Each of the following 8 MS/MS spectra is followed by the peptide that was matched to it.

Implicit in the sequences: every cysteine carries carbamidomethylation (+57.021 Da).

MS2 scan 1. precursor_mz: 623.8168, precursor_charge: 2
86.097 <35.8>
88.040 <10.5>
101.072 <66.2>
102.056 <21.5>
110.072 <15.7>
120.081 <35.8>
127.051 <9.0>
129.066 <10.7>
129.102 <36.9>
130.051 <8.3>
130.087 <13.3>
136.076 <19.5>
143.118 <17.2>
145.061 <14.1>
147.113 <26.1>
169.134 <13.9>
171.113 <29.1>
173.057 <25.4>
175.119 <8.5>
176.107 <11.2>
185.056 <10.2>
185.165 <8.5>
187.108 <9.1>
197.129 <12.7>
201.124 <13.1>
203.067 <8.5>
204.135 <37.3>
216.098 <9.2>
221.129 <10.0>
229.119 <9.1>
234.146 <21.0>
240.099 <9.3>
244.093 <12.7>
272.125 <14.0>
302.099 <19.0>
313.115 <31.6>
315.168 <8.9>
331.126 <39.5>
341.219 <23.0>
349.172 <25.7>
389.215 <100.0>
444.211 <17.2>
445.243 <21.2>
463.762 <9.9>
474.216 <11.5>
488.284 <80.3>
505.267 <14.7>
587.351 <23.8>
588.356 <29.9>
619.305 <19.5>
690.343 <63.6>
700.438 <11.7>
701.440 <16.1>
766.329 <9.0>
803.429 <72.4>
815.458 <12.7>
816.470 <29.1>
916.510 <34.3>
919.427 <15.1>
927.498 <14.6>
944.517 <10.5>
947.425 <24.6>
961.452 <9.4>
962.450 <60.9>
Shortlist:
1. DSQILANGVDSK (prob. 99%)
Formula: C51H87N15O21; Monoisotopic mass: 1245.6201 Da; Protein's organism: Sordaria macrospora
Annotation:
* 86.097 = imm. L/I
* 88.040 = a1
* 101.072 = imm. Q
* 129.102 = y1-18
* 130.087 = y1-17
* 147.113 = y1
* 185.056 = b2-18
* 203.067 = b2
* 234.146 = y2
* 272.125 = GVD internal
* 313.115 = b3-18
* 331.126 = b3
* 349.172 = y3
* 444.211 = b4
* 505.267 = y5
* 619.305 = y6
* 690.343 = y7
* 803.429 = y8
* 916.510 = y9

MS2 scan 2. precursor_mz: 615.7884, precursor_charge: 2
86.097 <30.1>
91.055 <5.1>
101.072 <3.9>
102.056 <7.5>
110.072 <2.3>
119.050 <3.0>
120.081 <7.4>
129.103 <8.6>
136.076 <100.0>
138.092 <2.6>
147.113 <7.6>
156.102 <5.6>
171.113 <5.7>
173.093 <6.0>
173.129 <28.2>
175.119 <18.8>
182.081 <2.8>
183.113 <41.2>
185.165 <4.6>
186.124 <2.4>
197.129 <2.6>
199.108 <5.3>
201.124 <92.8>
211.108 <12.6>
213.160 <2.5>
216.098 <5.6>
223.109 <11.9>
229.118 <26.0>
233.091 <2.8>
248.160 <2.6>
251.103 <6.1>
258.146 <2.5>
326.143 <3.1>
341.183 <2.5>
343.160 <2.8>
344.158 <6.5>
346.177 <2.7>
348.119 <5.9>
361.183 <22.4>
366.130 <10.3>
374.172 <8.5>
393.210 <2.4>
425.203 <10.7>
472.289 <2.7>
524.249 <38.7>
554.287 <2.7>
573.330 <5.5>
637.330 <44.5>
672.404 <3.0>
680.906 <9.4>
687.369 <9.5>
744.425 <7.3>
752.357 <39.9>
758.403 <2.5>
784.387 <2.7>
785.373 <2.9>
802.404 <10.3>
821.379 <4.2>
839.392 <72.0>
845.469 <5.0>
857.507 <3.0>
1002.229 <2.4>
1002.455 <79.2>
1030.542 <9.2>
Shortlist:
1. EVYSDLYGER (prob. 99%)
Formula: C54H79N13O20; Monoisotopic mass: 1229.5564 Da; Protein's organism: Sordaria macrospora
Annotation:
* 86.097 = imm. L/I
* 102.056 = a1
* 136.076 = imm. Y
* 175.119 = y1
* 201.124 = a2
* 211.108 = b2-18
* 223.109 = YS-28 internal
* 229.118 = b2
* 233.091 = YS-18 internal
* 251.103 = YS internal
* 344.158 = y3-17
* 348.119 = YSD-18 internal
* 361.183 = y3
* 366.130 = YSD internal
* 374.172 = b3-18
* 524.249 = y4
* 637.330 = y5
* 752.357 = y6
* 821.379 = y7-18
* 839.392 = y7
* 1002.455 = y8

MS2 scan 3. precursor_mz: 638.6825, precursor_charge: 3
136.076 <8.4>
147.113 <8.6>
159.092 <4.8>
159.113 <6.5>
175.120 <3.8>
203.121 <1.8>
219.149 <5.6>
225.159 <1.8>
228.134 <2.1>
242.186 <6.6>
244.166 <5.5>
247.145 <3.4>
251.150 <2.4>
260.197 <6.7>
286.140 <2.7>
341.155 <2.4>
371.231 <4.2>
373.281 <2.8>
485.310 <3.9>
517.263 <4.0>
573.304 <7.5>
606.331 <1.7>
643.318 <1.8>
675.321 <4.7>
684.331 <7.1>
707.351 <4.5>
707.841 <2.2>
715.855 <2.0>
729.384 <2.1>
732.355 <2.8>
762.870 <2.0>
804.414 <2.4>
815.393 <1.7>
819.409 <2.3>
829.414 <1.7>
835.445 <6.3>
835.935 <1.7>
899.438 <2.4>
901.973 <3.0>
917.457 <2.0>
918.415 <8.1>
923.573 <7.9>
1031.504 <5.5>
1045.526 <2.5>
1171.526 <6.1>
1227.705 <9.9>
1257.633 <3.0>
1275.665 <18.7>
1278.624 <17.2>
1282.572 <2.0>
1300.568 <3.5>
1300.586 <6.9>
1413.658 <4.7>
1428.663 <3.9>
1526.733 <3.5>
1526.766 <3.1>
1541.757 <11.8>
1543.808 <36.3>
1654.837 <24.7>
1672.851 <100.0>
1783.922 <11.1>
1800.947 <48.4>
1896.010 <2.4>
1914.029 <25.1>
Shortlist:
1. LKESNDALREEQQLLK (prob. 99%)
Formula: C81H140N24O29; Monoisotopic mass: 1913.0218 Da; Protein's organism: Sordaria macrospora
Annotation:
* 147.113 = y1
* 225.159 = b2-17
* 242.186 = b2
* 260.197 = y2
* 371.231 = b3
* 373.281 = y3
* 643.318 = b11^2+
* 707.351 = b12^2+
* 762.870 = b13-17^2+
* 819.409 = b14-17^2+
* 1227.705 = y10
* 1541.757 = b13
* 1543.808 = y13
* 1654.837 = b14
* 1672.851 = y14
* 1783.922 = y15-17
* 1800.947 = y15
* 1914.029 = prec

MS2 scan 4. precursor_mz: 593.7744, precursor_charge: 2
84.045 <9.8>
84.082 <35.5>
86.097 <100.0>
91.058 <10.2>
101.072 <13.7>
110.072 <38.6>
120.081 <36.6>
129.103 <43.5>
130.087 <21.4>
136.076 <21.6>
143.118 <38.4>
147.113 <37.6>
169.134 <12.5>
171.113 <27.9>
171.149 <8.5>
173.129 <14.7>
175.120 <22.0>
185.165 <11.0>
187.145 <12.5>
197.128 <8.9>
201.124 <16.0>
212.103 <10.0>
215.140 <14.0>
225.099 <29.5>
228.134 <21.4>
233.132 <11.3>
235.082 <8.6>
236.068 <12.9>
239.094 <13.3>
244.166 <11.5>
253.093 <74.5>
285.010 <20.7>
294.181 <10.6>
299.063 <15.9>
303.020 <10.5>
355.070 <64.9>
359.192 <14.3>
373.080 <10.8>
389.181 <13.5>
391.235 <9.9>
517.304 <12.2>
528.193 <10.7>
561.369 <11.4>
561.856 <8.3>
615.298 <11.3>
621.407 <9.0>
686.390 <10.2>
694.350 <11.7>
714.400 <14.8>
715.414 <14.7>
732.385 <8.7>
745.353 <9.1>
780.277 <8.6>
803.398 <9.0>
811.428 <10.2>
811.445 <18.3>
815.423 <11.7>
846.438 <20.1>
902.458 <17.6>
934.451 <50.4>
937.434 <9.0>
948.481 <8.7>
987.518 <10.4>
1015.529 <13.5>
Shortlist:
1. DHPDEADFLK (prob. 90%)
Formula: C52H75N13O19; Monoisotopic mass: 1185.5302 Da; Protein's organism: Sordaria macrospora
Annotation:
* 84.045 = imm. E-18
* 84.082 = imm. K-17
* 86.097 = imm. L/I
* 110.072 = imm. H
* 120.081 = imm. F
* 129.103 = y1-18
* 130.087 = y1-17
* 147.113 = y1
* 225.099 = a2
* 235.082 = b2-18
* 253.093 = b2
* 528.193 = PDEAD internal
* 780.277 = b7
* 934.451 = y8

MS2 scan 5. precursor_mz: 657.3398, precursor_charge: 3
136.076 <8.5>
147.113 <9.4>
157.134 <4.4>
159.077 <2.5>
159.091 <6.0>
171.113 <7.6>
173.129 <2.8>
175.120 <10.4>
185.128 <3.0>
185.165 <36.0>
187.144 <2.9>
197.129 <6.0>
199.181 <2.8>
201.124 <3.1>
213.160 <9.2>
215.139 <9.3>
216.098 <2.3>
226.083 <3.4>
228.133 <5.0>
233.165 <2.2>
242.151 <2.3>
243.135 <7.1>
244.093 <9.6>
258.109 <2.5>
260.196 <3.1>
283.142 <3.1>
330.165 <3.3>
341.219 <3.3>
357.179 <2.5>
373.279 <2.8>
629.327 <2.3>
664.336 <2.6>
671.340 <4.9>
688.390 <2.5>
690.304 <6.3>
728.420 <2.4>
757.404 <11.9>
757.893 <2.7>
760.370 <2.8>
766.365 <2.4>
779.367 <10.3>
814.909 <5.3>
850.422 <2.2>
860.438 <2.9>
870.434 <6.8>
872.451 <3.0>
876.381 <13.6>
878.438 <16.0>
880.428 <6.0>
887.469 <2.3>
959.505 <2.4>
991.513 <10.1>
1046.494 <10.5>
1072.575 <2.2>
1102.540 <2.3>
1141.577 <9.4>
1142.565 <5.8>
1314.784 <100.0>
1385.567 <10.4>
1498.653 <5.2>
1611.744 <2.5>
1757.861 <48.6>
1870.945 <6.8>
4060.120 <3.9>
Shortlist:
1. VIEDDRTPEQVEADLIK (prob. 99%)
Formula: C84H140N22O32; Monoisotopic mass: 1969.0004 Da; Protein's organism: Sordaria macrospora
Annotation:
* 147.113 = y1
* 185.165 = a2
* 187.144 = y3^2+
* 213.160 = b2
* 260.196 = y2
* 357.179 = EQV internal
* 373.279 = y3
* 688.390 = y6
* 757.404 = y13^2+
* 814.909 = y14^2+
* 870.434 = y15-18^2+
* 1757.861 = y15
* 1870.945 = y16

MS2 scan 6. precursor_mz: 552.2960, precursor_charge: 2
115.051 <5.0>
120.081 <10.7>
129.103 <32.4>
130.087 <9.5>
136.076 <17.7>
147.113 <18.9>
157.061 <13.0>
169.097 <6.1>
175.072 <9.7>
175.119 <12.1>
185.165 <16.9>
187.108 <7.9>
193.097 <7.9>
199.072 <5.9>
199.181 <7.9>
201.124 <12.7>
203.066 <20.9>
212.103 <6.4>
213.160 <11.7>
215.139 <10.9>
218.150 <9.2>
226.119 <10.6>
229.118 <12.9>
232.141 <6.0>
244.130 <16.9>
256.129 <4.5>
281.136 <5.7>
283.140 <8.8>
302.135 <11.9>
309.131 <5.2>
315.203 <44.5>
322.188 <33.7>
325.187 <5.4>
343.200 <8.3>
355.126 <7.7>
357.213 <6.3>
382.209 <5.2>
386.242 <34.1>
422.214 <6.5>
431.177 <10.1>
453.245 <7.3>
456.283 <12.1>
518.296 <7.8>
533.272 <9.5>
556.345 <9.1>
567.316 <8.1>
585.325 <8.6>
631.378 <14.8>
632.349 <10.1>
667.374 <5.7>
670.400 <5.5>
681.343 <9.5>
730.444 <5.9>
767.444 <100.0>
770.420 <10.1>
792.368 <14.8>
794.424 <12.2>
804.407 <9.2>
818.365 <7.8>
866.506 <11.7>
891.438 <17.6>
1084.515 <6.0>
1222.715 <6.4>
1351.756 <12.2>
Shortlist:
1. IVVCVVSDGR (prob. 90%)
Formula: C46H82N14O15S; Monoisotopic mass: 1102.5805 Da
Annotation:
* 175.119 = y1
* 185.165 = a2
* 213.160 = b2
* 232.141 = y2
* 533.272 = y5
* 632.349 = y6
* 670.400 = b6
* 792.368 = y7
* 891.438 = y8

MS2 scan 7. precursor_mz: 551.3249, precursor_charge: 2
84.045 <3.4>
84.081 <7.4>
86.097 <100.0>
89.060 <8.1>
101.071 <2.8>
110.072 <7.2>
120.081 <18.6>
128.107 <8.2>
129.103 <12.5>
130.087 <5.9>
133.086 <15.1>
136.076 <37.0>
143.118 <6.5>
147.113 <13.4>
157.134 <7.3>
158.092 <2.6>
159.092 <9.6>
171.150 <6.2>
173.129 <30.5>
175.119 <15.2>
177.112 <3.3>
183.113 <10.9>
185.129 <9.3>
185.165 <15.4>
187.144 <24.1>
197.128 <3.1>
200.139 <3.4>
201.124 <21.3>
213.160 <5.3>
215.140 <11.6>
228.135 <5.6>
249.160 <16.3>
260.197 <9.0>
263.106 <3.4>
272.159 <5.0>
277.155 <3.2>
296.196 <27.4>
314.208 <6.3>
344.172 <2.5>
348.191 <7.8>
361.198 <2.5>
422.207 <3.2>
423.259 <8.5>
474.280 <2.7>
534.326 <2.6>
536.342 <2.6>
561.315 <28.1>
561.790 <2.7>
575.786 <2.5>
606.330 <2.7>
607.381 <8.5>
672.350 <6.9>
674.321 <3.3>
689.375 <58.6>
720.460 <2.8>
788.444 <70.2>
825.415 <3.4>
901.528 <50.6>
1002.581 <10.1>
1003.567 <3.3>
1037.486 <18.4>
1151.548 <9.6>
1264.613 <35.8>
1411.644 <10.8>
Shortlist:
1. VTIVQSLWR (prob. 99%)
Formula: C51H84N14O13; Monoisotopic mass: 1100.6342 Da; Protein's organism: Sordaria macrospora
Annotation:
* 84.045 = imm. Q-17
* 86.097 = imm. L/I
* 101.071 = imm. Q
* 158.092 = y1-17
* 159.092 = imm. W
* 173.129 = a2
* 175.119 = y1
* 183.113 = b2-18
* 185.165 = IV-28 internal
* 187.144 = TI-28 internal
* 197.128 = TI-18 internal
* 200.139 = VQ-28 internal
* 201.124 = b2
* 213.160 = IV internal
* 215.140 = TI internal
* 228.135 = VQ internal
* 272.159 = y4-18^2+
* 296.196 = b3-18
* 314.208 = b3
* 344.172 = y2-17
* 361.198 = y2
* 474.280 = y3
* 561.315 = y4
* 672.350 = y5-17
* 689.375 = y5
* 788.444 = y6
* 901.528 = y7
* 1002.581 = y8

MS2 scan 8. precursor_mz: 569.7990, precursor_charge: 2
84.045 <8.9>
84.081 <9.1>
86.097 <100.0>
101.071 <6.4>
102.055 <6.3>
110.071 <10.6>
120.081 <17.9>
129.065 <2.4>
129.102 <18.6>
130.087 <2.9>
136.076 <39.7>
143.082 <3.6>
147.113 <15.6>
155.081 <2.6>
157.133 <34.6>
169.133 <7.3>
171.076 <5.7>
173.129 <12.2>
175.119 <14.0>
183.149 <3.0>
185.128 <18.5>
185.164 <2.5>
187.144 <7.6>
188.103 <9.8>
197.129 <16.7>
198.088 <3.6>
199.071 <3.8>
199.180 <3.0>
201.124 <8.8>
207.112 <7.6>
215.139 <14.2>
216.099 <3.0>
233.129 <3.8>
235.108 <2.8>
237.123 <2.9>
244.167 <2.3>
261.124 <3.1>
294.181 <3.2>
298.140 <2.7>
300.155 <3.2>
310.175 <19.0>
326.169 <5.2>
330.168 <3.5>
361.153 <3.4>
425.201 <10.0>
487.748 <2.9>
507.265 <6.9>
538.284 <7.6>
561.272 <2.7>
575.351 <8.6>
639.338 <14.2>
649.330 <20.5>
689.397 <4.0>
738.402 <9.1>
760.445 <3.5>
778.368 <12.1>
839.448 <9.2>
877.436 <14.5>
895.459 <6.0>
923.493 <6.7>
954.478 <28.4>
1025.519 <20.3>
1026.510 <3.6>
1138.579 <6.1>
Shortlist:
1. IADTVTLDYK (prob. 90%)
Formula: C51H83N11O18; Monoisotopic mass: 1137.5918 Da; Protein's organism: Sordaria macrospora
Annotation:
* 84.081 = imm. K-17
* 86.097 = imm. L/I
* 129.102 = y1-18
* 130.087 = y1-17
* 136.076 = imm. Y
* 147.113 = y1
* 157.133 = a2
* 173.129 = TV-28 internal
* 185.128 = b2
* 187.144 = TL-28 internal
* 197.129 = TL-18 internal
* 201.124 = TV internal
* 215.139 = TL internal
* 300.155 = b3
* 310.175 = y2
* 330.168 = TLD internal
* 425.201 = y3
* 538.284 = y4
* 639.338 = y5
* 738.402 = y6
* 839.448 = y7
* 954.478 = y8
* 1025.519 = y9

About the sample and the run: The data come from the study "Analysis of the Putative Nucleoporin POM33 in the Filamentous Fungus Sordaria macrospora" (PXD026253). This one is from Sordaria macrospora. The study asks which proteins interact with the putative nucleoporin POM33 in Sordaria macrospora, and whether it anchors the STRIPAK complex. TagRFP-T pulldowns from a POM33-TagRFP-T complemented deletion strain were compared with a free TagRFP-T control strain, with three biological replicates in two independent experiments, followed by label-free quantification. Digestion of the proteins employed trypsin. MS/MS acquired on Q Exactive HF. Multiply charged fragments may be listed at their singly charged m/z, since the data were charge-deconvoluted.